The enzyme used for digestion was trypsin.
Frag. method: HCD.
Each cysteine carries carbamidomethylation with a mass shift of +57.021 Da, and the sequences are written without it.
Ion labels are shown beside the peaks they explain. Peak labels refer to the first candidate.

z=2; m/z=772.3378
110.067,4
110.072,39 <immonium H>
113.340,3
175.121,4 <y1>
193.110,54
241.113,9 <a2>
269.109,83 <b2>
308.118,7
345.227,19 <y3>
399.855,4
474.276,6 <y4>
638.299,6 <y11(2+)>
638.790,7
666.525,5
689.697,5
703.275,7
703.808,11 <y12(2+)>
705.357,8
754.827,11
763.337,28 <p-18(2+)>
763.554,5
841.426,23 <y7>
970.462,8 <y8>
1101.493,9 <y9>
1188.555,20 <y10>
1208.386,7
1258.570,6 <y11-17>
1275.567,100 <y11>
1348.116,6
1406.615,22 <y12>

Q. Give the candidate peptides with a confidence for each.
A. HMSSMEHTEEGLR
Confidence in the match: very strong

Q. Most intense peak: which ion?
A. The peak at m/z 1275.567 is y11: the last 11 residues (SSMEHTEEGLR), charge 1+.

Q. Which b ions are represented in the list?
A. b2.

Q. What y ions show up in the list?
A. y1, y3, y4, y7, y8, y9, y10, y11 and y12.